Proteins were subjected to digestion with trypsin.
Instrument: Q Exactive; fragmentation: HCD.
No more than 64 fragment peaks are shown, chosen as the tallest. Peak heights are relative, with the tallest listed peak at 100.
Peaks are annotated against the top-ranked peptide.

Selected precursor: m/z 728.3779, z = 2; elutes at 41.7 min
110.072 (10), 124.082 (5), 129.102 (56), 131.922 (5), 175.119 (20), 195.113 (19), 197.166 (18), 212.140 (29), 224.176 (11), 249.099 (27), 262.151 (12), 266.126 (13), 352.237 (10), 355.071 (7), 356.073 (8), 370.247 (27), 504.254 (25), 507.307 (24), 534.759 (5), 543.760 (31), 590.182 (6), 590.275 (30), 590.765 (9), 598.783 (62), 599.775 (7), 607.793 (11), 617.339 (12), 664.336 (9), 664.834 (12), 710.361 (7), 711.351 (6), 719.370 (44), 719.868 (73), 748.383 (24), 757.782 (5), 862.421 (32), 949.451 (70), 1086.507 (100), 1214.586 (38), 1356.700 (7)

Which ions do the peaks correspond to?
{"imm(H)": 110.072, "y1": 175.119, "b2-H2O": 224.176, "y2": 262.151, "internal QH": 266.126, "b3-H2O": 352.237, "b3": 370.247, "y4": 504.254, "b4": 507.307, "y9-H2O++": 534.759, "y9++": 543.760, "y10-H2O++": 598.783, "y10++": 607.793, "y5": 617.339, "y11++": 664.336, "y11++ isotope": 664.834, "parent-H2O++": 719.370, "parent-NH3++": 719.868, "y6": 748.383, "y7": 862.421, "y8": 949.451, "y9": 1086.507, "y10": 1214.586}

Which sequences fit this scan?
- KIQHSNMLNQSR (firm)